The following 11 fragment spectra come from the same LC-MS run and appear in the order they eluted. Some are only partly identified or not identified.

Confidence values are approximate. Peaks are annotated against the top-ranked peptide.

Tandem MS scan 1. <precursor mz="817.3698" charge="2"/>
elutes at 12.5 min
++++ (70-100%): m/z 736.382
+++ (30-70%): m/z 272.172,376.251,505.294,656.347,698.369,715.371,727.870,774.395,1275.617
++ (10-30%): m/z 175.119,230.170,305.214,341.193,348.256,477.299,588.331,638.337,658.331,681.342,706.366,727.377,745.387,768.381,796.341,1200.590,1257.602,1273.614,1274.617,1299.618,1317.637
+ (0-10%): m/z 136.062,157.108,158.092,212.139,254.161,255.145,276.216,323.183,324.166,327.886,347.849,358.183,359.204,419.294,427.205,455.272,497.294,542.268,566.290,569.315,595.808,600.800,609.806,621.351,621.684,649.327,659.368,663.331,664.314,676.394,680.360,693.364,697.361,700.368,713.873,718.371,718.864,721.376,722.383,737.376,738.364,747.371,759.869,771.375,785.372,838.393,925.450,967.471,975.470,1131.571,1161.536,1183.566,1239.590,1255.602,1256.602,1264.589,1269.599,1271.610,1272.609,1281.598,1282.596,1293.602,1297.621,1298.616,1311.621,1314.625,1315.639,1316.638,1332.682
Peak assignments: 157.108 (y1-H2O) | 158.092 (y1-NH3) | 175.119 (y1) | 254.161 (y2-H2O) | 255.145 (y2-NH3) | 272.172 (y2) | 305.214 (cleaved tag) | 341.193 (y3-H3PO4) | 348.256 (a1) | 358.183 (SNR internal) | 376.251 (b1) | 477.299 (a2) | 497.294 (y4-H3PO4) | 505.294 (b2) | 588.331 (b3-CH4SO) | 659.368 (b4-CH4SO) | 698.369 (y6-H3PO4) | 768.381 (p-H3PO4(2+)) | 774.395 (b5-CH4SO) | 785.372 (p-CH4SO(2+)) | 796.341 (y6) | 838.393 (b5) | 975.470 (b7-CH4SO) | 1131.571 (b8-CH4SO) | 1264.589 (b9-H3PO4)
Putative peptide: [TMTpro]-AEM[Oxidation]ADSNRS[Phospho]PR
Probability correct: 95%
Not ruled out: [TMTpro]-AEM[Oxidation]ADS[Phospho]NRSPR (prob. 5%)
Modified residues: a TMTpro tag on the N-terminus, oxidation on M3 and phosphorylation on S9; Elemental formula: C55[13C]7H106N19[15N]2O26PS; Explained intensity: 33%; Cleavages seen: 5 of 10; Taxon: Mus musculus; Precursor neutral mass: 1632.725 Da

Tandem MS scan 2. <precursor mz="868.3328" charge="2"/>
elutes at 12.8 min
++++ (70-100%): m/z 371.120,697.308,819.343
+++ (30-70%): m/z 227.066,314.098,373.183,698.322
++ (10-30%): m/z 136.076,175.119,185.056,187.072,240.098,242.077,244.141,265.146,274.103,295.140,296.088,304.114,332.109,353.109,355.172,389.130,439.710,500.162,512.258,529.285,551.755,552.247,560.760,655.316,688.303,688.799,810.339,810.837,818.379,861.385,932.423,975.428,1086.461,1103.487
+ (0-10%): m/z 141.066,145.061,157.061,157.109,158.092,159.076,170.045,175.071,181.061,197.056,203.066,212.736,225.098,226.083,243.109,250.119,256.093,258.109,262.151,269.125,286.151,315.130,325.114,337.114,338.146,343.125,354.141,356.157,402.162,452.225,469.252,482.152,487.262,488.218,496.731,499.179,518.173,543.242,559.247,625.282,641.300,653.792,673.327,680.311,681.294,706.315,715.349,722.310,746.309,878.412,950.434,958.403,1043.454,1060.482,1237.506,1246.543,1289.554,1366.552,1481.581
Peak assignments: 136.076 (imm. Y) | 145.061 (SG internal) | 157.109 (y1-H2O) | 158.092 (y1-NH3) | 159.076 (GE-CO internal) | 175.071 (DS-CO internal) | 175.119 (y1) | 185.056 (DS-H2O internal) | 187.072 (GE internal) | 203.066 (DS internal) | 227.066 (b2-H2O) | 240.098 (EQ-H2O internal) | 243.109 (QN internal) | 244.141 (y2-H3PO4) | 256.093 (SGE-H2O internal) | 258.109 (EQ internal) | 274.103 (SGE internal) | 286.151 (ER internal) | 304.114 (a3) | 314.098 (b3-H2O) | 315.130 (GEQ internal) | 332.109 (b3) | 371.120 (b4-H2O) | 373.183 (y3-H3PO4) | 389.130 (b4) | 402.162 (SGEQ internal) | 439.710 (y7-H3PO4(2+)) | 496.731 (y8-H3PO4(2+)) | 500.162 (b5-H2O) | 518.173 (b5) | 529.285 (y4-H3PO4) | 560.760 (y9-H3PO4(2+)) | 625.282 (y10-H3PO4(2+)) | 653.792 (y11-H3PO4(2+)) | 697.308 (y12-H3PO4(2+)) | 715.349 (y6-H3PO4) | 819.343 (p-H3PO4(2+)) | 878.412 (y7-H3PO4)
Putative peptide: [Acetyl]-SDSGEQNYGERES[Phospho]R
Probability correct: 99%
Modified residues: acetylation on the N-terminus and phosphorylation on S13; Elemental formula: C64H99N22O33P; Explained intensity: 54%; Cleavages seen: 4 of 13; Taxon: Mus musculus; Precursor neutral mass: 1734.651 Da

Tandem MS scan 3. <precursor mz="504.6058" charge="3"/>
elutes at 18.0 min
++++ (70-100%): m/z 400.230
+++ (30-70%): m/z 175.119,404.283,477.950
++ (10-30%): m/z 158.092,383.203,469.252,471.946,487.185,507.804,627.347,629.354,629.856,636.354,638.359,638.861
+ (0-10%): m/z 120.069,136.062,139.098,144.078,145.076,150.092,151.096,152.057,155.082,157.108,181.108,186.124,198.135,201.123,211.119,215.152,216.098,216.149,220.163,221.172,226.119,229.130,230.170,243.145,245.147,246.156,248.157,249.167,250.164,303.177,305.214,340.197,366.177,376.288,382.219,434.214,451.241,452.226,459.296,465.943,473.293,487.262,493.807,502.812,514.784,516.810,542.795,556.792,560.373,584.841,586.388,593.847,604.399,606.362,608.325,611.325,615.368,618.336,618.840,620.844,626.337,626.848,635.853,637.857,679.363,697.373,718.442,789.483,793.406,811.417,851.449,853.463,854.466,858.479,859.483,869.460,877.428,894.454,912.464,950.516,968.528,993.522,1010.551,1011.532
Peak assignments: 155.082 (PG internal) | 157.108 (y1-H2O) | 158.092 (y1-NH3) | 175.119 (y1) | 201.123 (VT internal) | 216.098 (TN internal) | 226.119 (PGA internal) | 229.130 (y2-NH3) | 246.156 (y2) | 303.177 (y3) | 305.214 (cleaved tag) | 376.288 (a1) | 382.219 (y4-H2O) | 383.203 (y4-NH3) | 400.230 (y4) | 404.283 (b1) | 469.252 (y5-H3PO4) | 471.946 (p-H3PO4(3+)) | 473.293 (b6(2+)) | 507.804 (b7-H3PO4(2+)) | 556.792 (b7(2+)) | 584.841 (b9-H3PO4(2+)) | 586.388 (b3-H2O) | 604.399 (b3) | 718.442 (b4) | 789.483 (b5) | 1010.551 (y10-H3PO4)
Putative peptide: [TMTpro]-VVTNARS[Phospho]PGAR
Probability correct: 95%
Modified residues: a TMTpro tag on the N-terminus and phosphorylation on S7; Elemental formula: C54[13C]7H108N19[15N]2O21P; Explained intensity: 50%; Cleavages seen: 9 of 10; Precursor neutral mass: 1510.796 Da

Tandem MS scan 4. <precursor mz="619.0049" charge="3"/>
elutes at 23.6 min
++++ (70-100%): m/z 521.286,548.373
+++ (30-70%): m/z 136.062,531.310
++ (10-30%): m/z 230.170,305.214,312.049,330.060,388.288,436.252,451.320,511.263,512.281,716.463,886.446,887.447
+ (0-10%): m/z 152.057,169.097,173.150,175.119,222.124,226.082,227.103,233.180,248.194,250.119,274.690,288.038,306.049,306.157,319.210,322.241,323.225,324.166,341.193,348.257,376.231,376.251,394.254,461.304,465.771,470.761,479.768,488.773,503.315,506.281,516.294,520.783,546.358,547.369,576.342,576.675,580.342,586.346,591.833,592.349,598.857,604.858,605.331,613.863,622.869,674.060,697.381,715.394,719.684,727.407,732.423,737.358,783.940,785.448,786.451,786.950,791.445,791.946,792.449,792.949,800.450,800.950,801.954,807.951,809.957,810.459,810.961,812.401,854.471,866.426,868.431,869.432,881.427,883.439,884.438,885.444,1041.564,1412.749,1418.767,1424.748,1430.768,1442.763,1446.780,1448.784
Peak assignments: 169.097 (PA internal) | 227.103 (EP internal) | 274.690 (y2(2+)) | 305.214 (cleaved tag) | 341.193 (PSR internal) | 436.252 (b5(2+)) | 451.320 (y1) | 470.761 (b6-H2O(2+)) | 479.768 (b6(2+)) | 503.315 (a2) | 521.286 (b7-H3PO4(2+)) | 531.310 (b2) | 548.373 (y2) | 586.346 (p-H3PO4(3+)) | 605.331 (b9-H3PO4(2+)) | 613.863 (y9-H3PO4(2+)) | 697.381 (b4-H2O) | 715.394 (b4) | 716.463 (y4) | 854.471 (b5-NH3) | 1041.564 (b7-H3PO4)
Putative peptide: [TMTpro]-PEPSRST[Phospho]PAPK[TMTpro]
Probability correct: 85%
Not ruled out: [TMTpro]-PEPSRS[Phospho]TPAPK[TMTpro] (prob. 10%)
Modified residues: a TMTpro tag on the N-terminus, phosphorylation on T7 and a TMTpro tag on K11; Elemental formula: C66[13C]14H134N17[15N]4O26P; Explained intensity: 45%; Cleavages seen: 7 of 10; Taxon: Mus musculus; Precursor neutral mass: 1853.993 Da

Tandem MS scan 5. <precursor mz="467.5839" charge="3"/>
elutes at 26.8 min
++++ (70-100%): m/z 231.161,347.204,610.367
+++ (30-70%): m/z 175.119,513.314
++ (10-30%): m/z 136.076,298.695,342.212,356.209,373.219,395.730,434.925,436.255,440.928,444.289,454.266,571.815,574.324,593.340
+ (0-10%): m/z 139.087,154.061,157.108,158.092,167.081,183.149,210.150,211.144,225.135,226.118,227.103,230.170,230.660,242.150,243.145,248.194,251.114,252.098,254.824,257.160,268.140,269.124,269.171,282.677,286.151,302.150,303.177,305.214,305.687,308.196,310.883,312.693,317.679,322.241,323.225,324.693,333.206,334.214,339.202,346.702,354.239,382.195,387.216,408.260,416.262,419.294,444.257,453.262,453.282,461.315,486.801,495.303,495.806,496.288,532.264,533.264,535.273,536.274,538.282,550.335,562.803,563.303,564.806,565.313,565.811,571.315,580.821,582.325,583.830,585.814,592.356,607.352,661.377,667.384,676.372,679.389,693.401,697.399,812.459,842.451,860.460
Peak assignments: 136.076 (imm. Y) | 157.108 (y1-H2O) | 158.092 (y1-NH3) | 175.119 (y1) | 183.149 (PI-CO internal) | 211.144 (PI internal) | 231.161 (b1(2+)) | 242.150 (IQ internal) | 257.160 (y4(2+)) | 286.151 (y2-NH3) | 303.177 (y2) | 305.214 (cleaved tag) | 305.687 (y5(2+)) | 308.196 (PPI internal) | 312.693 (b2(2+)) | 339.202 (PIQ internal) | 347.204 (b3-H3PO4(2+)) | 395.730 (b4-H3PO4(2+)) | 416.262 (y3) | 434.925 (p-H3PO4(3+)) | 436.255 (PPIQ internal) | 444.257 (b5-H3PO4(2+)) | 461.315 (b1) | 495.303 (y4-H2O) | 496.288 (y4-NH3) | 513.314 (y4) | 593.340 (y5-NH3) | 607.352 (b2-NH3) | 610.367 (y5) | 679.389 (y6-H3PO4) | 693.401 (b3-H3PO4) | 842.451 (y7-H3PO4)
Putative peptide: [TMTpro]-RYS[Phospho]PPIQR
Probability correct: 99%
Modified residues: a TMTpro tag on the N-terminus and phosphorylation on S3; Elemental formula: C53[13C]7H99N16[15N]2O18P; Explained intensity: 60%; Cleavages seen: 7 of 7; Taxon: Mus musculus; Precursor neutral mass: 1399.730 Da

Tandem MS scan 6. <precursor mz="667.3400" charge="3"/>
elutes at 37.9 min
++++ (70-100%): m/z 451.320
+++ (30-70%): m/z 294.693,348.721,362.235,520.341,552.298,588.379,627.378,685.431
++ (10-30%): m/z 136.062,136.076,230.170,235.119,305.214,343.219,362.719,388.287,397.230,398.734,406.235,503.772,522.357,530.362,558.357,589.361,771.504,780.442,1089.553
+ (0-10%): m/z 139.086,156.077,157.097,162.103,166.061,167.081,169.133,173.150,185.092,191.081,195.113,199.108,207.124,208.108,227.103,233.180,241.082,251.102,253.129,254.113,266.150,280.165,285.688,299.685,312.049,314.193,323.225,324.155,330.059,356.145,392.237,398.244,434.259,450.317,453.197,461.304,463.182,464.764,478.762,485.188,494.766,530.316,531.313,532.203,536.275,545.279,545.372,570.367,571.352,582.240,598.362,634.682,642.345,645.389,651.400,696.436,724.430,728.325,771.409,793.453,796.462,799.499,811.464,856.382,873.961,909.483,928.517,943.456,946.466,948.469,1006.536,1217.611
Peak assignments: 136.076 (imm. Y) | 157.097 (PS-CO internal) | 167.081 (PS-H2O internal) | 185.092 (PS internal) | 207.124 (PH-CO internal) | 235.119 (PH internal) | 251.102 (SY internal) | 294.693 (y2(2+)) | 305.214 (cleaved tag) | 343.219 (y3(2+)) | 362.235 (b1) | 398.734 (y4-NH3(2+)) | 451.320 (y1) | 463.182 (PSYD internal) | 464.764 (y5(2+)) | 530.362 (a3) | 558.357 (b3) | 570.367 (y2-H2O) | 571.352 (y2-NH3) | 588.379 (y2) | 627.378 (b4-H3PO4) | 634.682 (p-H3PO4(3+)) | 685.431 (y3) | 724.430 (b5-H3PO4) | 796.462 (y4-NH3) | 811.464 (b6-H3PO4) | 928.517 (y5) | 1089.553 (b8-H3PO4) | 1217.611 (b9-H3PO4)
Putative peptide: [TMTpro]-GPVS[Phospho]PSYDQPHK[TMTpro]
Probability correct: 90%
Not ruled out: [TMTpro]-GPVSPS[Phospho]YDQPHK[TMTpro] (prob. 10%)
Modified residues: a TMTpro tag on the N-terminus, phosphorylation on S4 and a TMTpro tag on K12; Elemental formula: C74[13C]14H137N18[15N]4O28P; Explained intensity: 48%; Cleavages seen: 6 of 11; Taxon: Mus musculus; Precursor neutral mass: 1998.998 Da

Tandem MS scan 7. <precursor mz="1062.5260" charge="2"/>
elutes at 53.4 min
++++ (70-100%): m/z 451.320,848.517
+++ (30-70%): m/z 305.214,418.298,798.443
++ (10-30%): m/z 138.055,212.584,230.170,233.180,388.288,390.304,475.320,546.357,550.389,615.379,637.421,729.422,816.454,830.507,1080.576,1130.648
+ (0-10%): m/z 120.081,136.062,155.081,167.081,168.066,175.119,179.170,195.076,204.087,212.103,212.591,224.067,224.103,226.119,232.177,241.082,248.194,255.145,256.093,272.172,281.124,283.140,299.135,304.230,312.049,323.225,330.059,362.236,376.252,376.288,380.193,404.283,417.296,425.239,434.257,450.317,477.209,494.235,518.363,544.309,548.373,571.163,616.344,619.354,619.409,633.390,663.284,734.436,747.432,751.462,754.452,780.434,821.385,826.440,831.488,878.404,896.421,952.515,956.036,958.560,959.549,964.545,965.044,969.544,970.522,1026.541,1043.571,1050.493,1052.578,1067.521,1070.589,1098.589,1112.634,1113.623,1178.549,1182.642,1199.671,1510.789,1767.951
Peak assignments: 155.081 (PG internal) | 212.103 (PN internal) | 226.119 (QP internal) | 281.124 (PNS-H2O internal) | 283.140 (PGQ internal) | 299.135 (PNS internal) | 305.214 (cleaved tag) | 380.193 (PGQP internal) | 390.304 (a1) | 418.298 (b1) | 451.320 (y1) | 475.320 (b2) | 494.235 (PGQPN internal) | 518.363 (a3) | 546.357 (b3) | 550.389 (y2) | 615.379 (b4-H3PO4) | 619.409 (y3-H2O) | 637.421 (y3) | 729.422 (b5-H3PO4) | 734.436 (y4-NH3) | 751.462 (y4) | 830.507 (y5-H2O) | 831.488 (y5-NH3) | 848.517 (y5) | 896.421 (b6-H3PO4) | 958.560 (y6-H2O) | 959.549 (y6-NH3) | 1050.493 (b8-H3PO4) | 1112.634 (y8-H2O) | 1113.623 (y8-NH3) | 1130.648 (y8) | 1178.549 (b9-H3PO4) | 1199.671 (y9-H3PO4)
Putative peptide: [TMTpro]-LGAS[Phospho]NS[Phospho]PGQPNSVK[TMTpro]
Probability correct: 99%
Modified residues: a TMTpro tag on the N-terminus, phosphorylation on S4, phosphorylation on S6 and a TMTpro tag on K14; Elemental formula: C72[13C]14H146N20[15N]4O33P2; Explained intensity: 59%; Cleavages seen: 9 of 13; Taxon: Mus musculus; Precursor neutral mass: 2123.037 Da

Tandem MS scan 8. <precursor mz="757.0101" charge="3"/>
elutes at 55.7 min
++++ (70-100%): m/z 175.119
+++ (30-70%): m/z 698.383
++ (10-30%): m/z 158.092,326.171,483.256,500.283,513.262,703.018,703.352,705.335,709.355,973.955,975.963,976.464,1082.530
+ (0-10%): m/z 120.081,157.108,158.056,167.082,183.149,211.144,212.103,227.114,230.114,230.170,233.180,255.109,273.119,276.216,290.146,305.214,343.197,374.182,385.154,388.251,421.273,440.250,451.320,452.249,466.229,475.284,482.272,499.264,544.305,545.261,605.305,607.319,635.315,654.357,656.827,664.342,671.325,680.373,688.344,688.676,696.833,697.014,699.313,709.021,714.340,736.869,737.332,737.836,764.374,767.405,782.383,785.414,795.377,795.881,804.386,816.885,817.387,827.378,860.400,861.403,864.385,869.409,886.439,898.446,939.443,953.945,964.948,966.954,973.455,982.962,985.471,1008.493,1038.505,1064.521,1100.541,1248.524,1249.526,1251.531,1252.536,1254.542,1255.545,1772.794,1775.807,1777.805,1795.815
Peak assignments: 120.081 (imm. F) | 157.108 (y1-H2O) | 158.092 (y1-NH3) | 175.119 (y1) | 183.149 (PL-CO internal) | 211.144 (PL internal) | 273.119 (y2-NH3) | 290.146 (y2) | 305.214 (cleaved tag) | 326.171 (PLD internal) | 452.249 (b1) | 475.284 (b2-CH4SO) | 482.272 (y4-H2O) | 483.256 (y4-NH3) | 500.283 (y4) | 545.261 (b6(2+)) | 635.315 (b3-CH4SO) | 680.373 (y6-H2O) | 698.383 (y6) | 699.313 (b3) | 736.869 (y13-H3PO4(2+)) | 737.332 (b10-H3PO4(2+)) | 737.836 (b10-H3PO4(2+) 13C) | 767.405 (y7-H3PO4) | 782.383 (b4-CH4SO) | 816.885 (y14-H3PO4(2+)) | 817.387 (y14-H3PO4(2+) 13C) | 860.400 (y15-H3PO4(2+)) | 869.409 (b5-CH4SO) | 898.446 (y8-H3PO4) | 985.471 (y9-H3PO4) | 1082.530 (y10-H3PO4)
Putative peptide: [TMTpro]-M[Oxidation]SC[Carbamidomethyl]FSRPSMS[Phospho]PTPLDR
Probability correct: 85%
Not ruled out: [TMTpro]-M[Oxidation]SC[Carbamidomethyl]FSRPS[Phospho]MSPTPLDR (prob. 10%)
Modified residues: a TMTpro tag on the N-terminus, oxidation on M1, carbamidomethylation on C3 and phosphorylation on S10; Elemental formula: C85[13C]7H151N24[15N]2O32PS3; Explained intensity: 50%; Cleavages seen: 7 of 15; Taxon: Mus musculus; Precursor neutral mass: 2268.008 Da

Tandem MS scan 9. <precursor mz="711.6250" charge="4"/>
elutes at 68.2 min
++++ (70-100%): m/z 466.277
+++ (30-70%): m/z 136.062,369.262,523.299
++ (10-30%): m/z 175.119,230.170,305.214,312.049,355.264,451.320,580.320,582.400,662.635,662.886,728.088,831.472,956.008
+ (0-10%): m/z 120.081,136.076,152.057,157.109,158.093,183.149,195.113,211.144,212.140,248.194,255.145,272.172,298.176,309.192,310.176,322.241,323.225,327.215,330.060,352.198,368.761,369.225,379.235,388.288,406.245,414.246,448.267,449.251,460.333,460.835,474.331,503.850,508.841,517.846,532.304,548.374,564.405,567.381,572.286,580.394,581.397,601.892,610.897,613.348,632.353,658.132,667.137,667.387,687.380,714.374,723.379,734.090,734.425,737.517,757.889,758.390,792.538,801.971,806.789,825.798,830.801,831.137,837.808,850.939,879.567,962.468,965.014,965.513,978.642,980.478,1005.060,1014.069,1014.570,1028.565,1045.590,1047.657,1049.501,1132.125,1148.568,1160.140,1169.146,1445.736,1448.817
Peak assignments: 157.109 (y1-H2O) | 158.093 (y1-NH3) | 175.119 (y1) | 183.149 (PL-CO internal) | 195.113 (PP internal) | 211.144 (PL internal) | 255.145 (y2-NH3) | 272.172 (y2) | 298.176 (PLS internal) | 305.214 (cleaved tag) | 327.215 (GLR internal) | 352.198 (y3-NH3) | 369.225 (y3) | 369.262 (b1(2+)) | 414.246 (GLRS internal) | 448.267 (y4-H2O) | 449.251 (y4-NH3) | 466.277 (y4) | 474.331 (b3(2+)) | 508.841 (b4-H2O(2+)) | 517.846 (b4(2+)) | 523.299 (y10-H3PO4(2+)) | 567.381 (b5(2+)) | 572.286 (y10(2+)) | 601.892 (b6-H3PO4(2+)) | 632.353 (y6-H3PO4) | 723.379 (y14-H3PO4(2+)) | 737.517 (b1) | 801.971 (b10-H3PO4(2+)) | 1005.060 (b13-H2O(2+)) | 1014.069 (b13(2+)) | 1014.570 (b13(2+) 13C) | 1045.590 (y10-H3PO4)
Putative peptide: [TMTpro]-K[TMTpro]PLSVS[Phospho]PSTDGLRSPS[Phospho]PPPR
Probability correct: 85%
Not ruled out: [TMTpro]-K[TMTpro]PLSVS[Phospho]PSTDGLRS[Phospho]PSPPPR (prob. 10%)
Modified residues: a TMTpro tag on the N-terminus, a TMTpro tag on K1, phosphorylation on S6 and phosphorylation on S16; Elemental formula: C106[13C]14H203N29[15N]4O41P2; Explained intensity: 46%; Cleavages seen: 10 of 19; Precursor neutral mass: 2842.471 Da

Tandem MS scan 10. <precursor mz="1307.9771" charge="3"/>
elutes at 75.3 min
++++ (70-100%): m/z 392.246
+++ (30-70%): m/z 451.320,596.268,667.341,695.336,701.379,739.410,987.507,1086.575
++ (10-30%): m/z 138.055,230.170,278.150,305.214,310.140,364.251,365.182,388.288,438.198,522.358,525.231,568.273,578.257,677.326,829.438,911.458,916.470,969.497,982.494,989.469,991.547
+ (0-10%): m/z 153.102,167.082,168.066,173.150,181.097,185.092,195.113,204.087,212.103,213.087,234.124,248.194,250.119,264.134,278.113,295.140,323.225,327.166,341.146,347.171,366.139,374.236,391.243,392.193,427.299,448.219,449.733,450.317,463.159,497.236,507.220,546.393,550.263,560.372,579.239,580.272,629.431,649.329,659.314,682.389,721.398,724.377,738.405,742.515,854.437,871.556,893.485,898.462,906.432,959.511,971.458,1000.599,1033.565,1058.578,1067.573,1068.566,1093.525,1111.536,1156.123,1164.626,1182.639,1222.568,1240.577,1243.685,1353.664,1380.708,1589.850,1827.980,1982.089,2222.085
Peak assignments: 167.082 (PS-H2O internal) | 185.092 (PS internal) | 195.113 (PP internal) | 212.103 (PN internal) | 213.087 (PD internal) | 305.214 (cleaved tag) | 310.140 (PPD internal) | 341.146 (PDQ internal) | 364.251 (a1) | 392.246 (b1) | 438.198 (PPDQ internal) | 451.320 (y1) | 463.159 (T[Phospho]PPS internal) | 522.358 (y2) | 525.231 (PPDQS internal) | 546.393 (K[TMTpro]L internal) | 596.268 (PPDQSA internal) | 629.431 (PVK[TMTpro] internal) | 682.389 (y3) | 701.379 (b4) | 721.398 (y4-H2O) | 739.410 (y4) | 742.515 (PVK[TMTpro]L internal) | 829.438 (b5) | 854.437 (y5) | 871.556 (PVK[TMTpro]LE internal) | 893.485 (y11(2+)) | 898.462 (b6-H2O) | 911.458 (y6) | 916.470 (b6) | 959.511 (a7) | 969.497 (b7-H2O) | 982.494 (y7) | 987.507 (b7) | 991.547 (y13(2+)) | 1000.599 (PVK[TMTpro]LEE internal) | 1058.578 (a8) | 1068.566 (b8-H2O) | 1086.575 (b8) | 1093.525 (y8-H2O) | 1111.536 (y8) | 1222.568 (y9-H2O) | 1240.577 (y9) | 1353.664 (y10) | 1380.708 (b11-H3PO4) | 1982.089 (y13)
Putative peptide: [TMTpro]-SPPDQSAVPNT[Phospho]PPST[Phospho]PVK[TMTpro]LEEAGDGC[Carbamidomethyl]AK[TMTpro]
Probability correct: 55%
Not ruled out: [TMTpro]-SPPDQSAVPNT[Phospho]PPS[Phospho]TPVK[TMTpro]LEEAGDGC[Carbamidomethyl]AK[TMTpro] (prob. 25%); [TMTpro]-SPPDQSAVPNTPPS[Phospho]T[Phospho]PVK[TMTpro]LEEAGDGC[Carbamidomethyl]AK[TMTpro] (prob. 20%)
Precursor neutral mass: 3920.909 Da

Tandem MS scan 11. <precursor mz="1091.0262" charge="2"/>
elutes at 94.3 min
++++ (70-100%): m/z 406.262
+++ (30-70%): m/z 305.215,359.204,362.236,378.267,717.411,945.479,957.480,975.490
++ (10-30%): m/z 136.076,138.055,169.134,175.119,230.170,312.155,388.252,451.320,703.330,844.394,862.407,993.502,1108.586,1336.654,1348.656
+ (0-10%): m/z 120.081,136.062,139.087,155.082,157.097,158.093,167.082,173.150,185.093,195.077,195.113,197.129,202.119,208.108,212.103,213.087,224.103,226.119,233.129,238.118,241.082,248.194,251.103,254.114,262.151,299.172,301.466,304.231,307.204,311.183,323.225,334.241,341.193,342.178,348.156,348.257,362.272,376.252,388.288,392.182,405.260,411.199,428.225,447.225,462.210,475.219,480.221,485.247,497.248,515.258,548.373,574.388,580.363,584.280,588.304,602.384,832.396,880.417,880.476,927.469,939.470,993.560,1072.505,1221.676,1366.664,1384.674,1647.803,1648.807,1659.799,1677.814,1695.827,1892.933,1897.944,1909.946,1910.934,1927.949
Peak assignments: 136.076 (imm. Y) | 157.097 (PS-CO internal) | 158.093 (y1-NH3) | 167.082 (PS-H2O internal) | 169.134 (PV-CO internal) | 175.119 (y1) | 185.093 (PS internal) | 197.129 (PV internal) | 251.103 (YS internal) | 262.151 (y2) | 305.215 (cleaved tag) | 312.155 (PVD internal) | 341.193 (y3-H2O) | 342.178 (y3-NH3) | 348.156 (PYS internal) | 359.204 (y3) | 378.267 (a1) | 392.182 (DYI internal) | 406.262 (b1) | 428.225 (y4-H3PO4) | 475.219 (PVDY internal) | 515.258 (y5-H3PO4) | 574.388 (a3) | 588.304 (PVDYI internal) | 602.384 (b3) | 703.330 (PVDYID internal) | 717.411 (b4) | 862.407 (y8-H3PO4) | 880.476 (b5) | 975.490 (y9-H3PO4) | 993.560 (b6) | 1108.586 (b7) | 1221.676 (b8) | 1366.664 (y12-H3PO4) | 1677.814 (y15-H3PO4)
Putative peptide: [TMTpro]-TPVDYIDLPYSSS[Phospho]PSR
Probability correct: 98%
Modified residues: a TMTpro tag on the N-terminus and phosphorylation on S13; Elemental formula: C88[13C]7H147N20[15N]2O34P; Explained intensity: 52%; Cleavages seen: 10 of 15; Taxon: Mus musculus; Precursor neutral mass: 2180.038 Da

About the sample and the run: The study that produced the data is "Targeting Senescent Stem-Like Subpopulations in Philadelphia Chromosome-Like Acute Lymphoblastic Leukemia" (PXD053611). Sampled organism(s): Mus musculus. Recorded for this sample: run type: fraction series; material: leukemia cells from xenograft; health: CRLF2-rearranged Ph-like B-cell acute lymphoblastic leukemia; treatment: ruxolitinib in vivo; extract: TiO2 phosphopeptide enrichment; mixed channels: ruxolitinib 0, 3, 7, 28, 56 days in two xenograft models; fraction: 2. Proteolytic enzyme: trypsin. Fragmentation: HCD; instrument: Q Exactive HF.